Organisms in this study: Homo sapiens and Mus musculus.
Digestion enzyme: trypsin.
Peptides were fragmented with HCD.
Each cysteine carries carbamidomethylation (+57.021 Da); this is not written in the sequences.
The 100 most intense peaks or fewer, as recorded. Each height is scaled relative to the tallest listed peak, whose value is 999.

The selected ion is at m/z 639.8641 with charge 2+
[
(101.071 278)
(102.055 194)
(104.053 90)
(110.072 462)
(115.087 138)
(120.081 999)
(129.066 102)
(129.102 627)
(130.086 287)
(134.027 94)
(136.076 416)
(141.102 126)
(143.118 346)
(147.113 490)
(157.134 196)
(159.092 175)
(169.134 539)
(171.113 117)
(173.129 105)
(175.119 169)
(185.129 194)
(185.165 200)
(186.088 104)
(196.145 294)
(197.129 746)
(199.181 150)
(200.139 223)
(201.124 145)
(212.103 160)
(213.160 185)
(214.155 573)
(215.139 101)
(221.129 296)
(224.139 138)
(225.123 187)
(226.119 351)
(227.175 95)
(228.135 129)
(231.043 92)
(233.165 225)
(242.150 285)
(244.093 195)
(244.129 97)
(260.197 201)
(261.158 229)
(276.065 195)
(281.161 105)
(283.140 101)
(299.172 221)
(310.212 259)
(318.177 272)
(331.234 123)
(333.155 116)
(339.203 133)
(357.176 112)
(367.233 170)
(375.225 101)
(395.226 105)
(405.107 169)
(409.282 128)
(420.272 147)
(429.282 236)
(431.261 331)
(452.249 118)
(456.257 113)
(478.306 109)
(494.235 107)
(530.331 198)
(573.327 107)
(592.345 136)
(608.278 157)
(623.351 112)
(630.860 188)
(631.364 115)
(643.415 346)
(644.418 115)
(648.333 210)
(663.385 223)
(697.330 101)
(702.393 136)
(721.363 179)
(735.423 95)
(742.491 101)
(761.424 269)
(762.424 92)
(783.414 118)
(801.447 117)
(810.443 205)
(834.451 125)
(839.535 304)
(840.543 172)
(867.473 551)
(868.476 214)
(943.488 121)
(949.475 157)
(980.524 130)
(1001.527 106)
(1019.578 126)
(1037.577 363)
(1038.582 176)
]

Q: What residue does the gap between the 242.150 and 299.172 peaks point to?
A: Spacing 57.022 -> glycine (G), residue mass 57.021.

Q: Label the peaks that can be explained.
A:
a1	101.071
imm. F	120.081
y1-H2O	129.102
y1-NH3	130.086
y1	147.113
a2	214.155
b2-H2O	224.139
b2-NH3	225.123
int. GLG	228.135
b2	242.150
y2	260.197
b3-H2O	281.161
b3	299.172
y3	331.234
int. FAN	333.155
b4-NH3	395.226
b5-NH3	452.249
y4	478.306
y5	592.345
p-H2O++	630.860
p-H2O++ 13C	631.364
y6	663.385
b8-H2O	783.414
y8	867.473
y8 13C	868.476
b10-H2O	1001.527
y10	1037.577
y10 13C	1038.582

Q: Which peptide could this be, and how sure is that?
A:
  QLGLGFANFALK 99%

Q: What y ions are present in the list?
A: y1, y2, y3, y4, y5, y6, y8 and y10.

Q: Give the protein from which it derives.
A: Lysyl oxidase homolog 4 (Loxl4, Q924C6, Mus musculus), residues 466 to 477.